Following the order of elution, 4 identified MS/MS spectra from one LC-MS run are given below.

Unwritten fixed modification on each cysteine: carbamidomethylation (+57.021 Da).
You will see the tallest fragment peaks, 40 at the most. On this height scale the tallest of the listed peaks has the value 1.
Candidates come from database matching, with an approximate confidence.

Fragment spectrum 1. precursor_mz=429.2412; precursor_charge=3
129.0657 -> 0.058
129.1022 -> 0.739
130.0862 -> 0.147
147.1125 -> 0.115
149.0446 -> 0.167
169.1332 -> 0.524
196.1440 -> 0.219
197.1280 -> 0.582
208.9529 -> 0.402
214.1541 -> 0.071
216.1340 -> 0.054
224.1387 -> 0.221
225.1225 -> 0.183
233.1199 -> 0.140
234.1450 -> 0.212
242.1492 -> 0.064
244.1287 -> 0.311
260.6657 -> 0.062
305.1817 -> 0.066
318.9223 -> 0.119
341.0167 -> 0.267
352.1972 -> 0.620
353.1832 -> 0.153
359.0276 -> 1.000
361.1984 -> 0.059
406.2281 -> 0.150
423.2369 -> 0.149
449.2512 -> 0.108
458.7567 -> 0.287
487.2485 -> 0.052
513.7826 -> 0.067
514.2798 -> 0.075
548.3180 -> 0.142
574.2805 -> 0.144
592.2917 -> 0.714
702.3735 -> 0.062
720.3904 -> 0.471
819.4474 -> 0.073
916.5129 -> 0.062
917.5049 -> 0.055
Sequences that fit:
1. QLQPVKGETASK (prob. 99%)
Theoretical neutral mass: 1284.7038 Da
Taxon: Homo sapiens
Measured neutral mass: 1284.702 Da
Fragment matches:
147.1125 y(1)+
234.1450 y(2)+
305.1817 y(3)+
406.2281 y(4)+
592.2917 y(6)+
720.3904 y(7)+
819.4474 y(8)+
916.5129 y(9)+
458.7567 y(9)++
242.1492 b(2)+
129.1022 y(1)-H2O+
130.0862 y(1)-NH3+
216.1340 y(2)-H2O+
574.2805 y(6)-H2O+
702.3735 y(7)-H2O+
513.7826 y(10)-H2O++
224.1387 b(2)-H2O+
225.1225 b(2)-NH3+
352.1972 b(3)-H2O+
353.1832 b(3)-NH3+
449.2512 b(4)-H2O+
548.3180 b(5)-H2O+
214.1541 a(2)+
423.2369 prec-H2O+++
169.1332 PV-CO internal
197.1280 PV internal
514.2798 y(10)-H2O++ iso1

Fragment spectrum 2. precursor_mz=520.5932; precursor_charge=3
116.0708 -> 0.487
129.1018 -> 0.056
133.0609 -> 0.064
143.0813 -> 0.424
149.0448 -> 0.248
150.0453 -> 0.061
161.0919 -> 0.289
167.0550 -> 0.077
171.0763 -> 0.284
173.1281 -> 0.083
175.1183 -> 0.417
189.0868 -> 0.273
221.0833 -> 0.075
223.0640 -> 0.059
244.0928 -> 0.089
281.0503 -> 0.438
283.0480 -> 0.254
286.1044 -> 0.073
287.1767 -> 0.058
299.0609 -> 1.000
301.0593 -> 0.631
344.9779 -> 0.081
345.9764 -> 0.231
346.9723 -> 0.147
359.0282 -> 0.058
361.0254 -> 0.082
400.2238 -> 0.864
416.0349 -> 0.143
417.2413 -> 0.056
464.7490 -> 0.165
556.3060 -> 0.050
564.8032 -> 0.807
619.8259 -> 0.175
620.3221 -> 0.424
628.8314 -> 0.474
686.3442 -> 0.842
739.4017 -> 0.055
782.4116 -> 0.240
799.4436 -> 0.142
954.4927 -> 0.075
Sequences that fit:
1. STDQSLEPERLER (prob. 99%)
Theoretical neutral mass: 1558.7587 Da
Taxon: Homo sapiens
Measured neutral mass: 1558.758 Da
Fragment matches:
175.1183 y(1)+
417.2413 y(3)+
287.1767 y(4)++
799.4436 y(6)+
400.2238 y(6)++
464.7490 y(7)++
564.8032 y(9)++
628.8314 y(10)++
686.3442 y(11)++
189.0868 b(2)+
782.4116 y(6)-NH3+
619.8259 y(10)-H2O++
620.3221 y(10)-NH3++
171.0763 b(2)-H2O+
286.1044 b(3)-H2O+
161.0919 a(2)+
244.0928 DQ internal

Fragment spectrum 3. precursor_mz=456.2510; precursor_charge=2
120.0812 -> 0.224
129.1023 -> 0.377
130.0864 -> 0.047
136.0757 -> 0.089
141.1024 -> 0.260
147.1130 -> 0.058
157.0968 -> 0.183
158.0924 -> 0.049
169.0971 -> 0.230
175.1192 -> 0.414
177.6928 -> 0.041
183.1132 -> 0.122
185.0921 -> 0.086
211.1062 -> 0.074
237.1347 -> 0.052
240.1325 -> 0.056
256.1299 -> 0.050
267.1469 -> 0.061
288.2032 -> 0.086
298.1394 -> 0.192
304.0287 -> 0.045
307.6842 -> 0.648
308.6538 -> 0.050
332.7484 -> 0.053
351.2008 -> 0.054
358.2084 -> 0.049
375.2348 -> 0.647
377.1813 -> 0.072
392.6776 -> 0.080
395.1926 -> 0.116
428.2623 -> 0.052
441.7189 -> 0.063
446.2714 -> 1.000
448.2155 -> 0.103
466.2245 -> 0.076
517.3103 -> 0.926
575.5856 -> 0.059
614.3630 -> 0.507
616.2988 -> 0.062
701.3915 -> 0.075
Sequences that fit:
1. (-17.03)-QVSPAASLR (prob. 99%)
Theoretical neutral mass: 910.4872 Da
Taxon: Homo sapiens
Measured neutral mass: 910.487 Da
Fragment matches:
175.1192 y(1)+
288.2032 y(2)+
375.2348 y(3)+
446.2714 y(4)+
517.3103 y(5)+
614.3630 y(6)+
307.6842 y(6)++
701.3915 y(7)+
351.2008 y(7)++
211.1062 b(2)+
298.1394 b(3)+
395.1926 b(4)+
466.2245 b(5)+
158.0924 y(1)-NH3+
358.2084 y(3)-NH3+
428.2623 y(4)-H2O+
377.1813 b(4)-H2O+
448.2155 b(5)-H2O+
183.1132 a(2)+
141.1024 PA-CO internal
157.0968 SP-CO internal
169.0971 PA internal
185.0921 SP internal
240.1325 PAA internal
256.1299 SPA internal

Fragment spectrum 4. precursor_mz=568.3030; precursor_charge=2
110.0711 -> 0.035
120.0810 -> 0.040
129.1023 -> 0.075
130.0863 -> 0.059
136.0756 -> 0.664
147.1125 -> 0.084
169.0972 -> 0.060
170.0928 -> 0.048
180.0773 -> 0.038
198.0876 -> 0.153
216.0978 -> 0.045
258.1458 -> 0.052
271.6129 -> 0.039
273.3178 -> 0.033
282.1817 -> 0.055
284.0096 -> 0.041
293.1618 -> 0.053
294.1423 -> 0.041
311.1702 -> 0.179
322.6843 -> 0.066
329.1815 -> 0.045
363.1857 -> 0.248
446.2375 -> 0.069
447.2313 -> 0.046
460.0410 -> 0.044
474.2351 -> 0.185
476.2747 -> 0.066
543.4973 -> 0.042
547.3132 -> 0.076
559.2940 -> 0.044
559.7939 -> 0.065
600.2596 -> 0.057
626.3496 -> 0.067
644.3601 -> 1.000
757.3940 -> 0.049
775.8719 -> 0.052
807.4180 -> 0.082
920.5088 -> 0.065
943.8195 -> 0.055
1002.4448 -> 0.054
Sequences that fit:
1. QSLYPALSEK (prob. 99%)
Theoretical neutral mass: 1134.5921 Da
Taxon: Homo sapiens
Measured neutral mass: 1134.591 Da
Fragment matches:
147.1125 y(1)+
363.1857 y(3)+
476.2747 y(4)+
547.3132 y(5)+
644.3601 y(6)+
322.6843 y(6)++
807.4180 y(7)+
920.5088 y(8)+
216.0978 b(2)+
329.1815 b(3)+
129.1023 y(1)-H2O+
130.0863 y(1)-NH3+
258.1458 y(2)-H2O+
626.3496 y(6)-H2O+
198.0876 b(2)-H2O+
311.1702 b(3)-H2O+
474.2351 b(4)-H2O+
559.2940 prec-H2O++
559.7939 prec-NH3++
169.0972 PA internal
282.1817 PAL internal
136.0756 immonium Y

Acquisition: The sample was sourced from Homo sapiens. The protease used was trypsin. Ion dissociation was performed by HCD.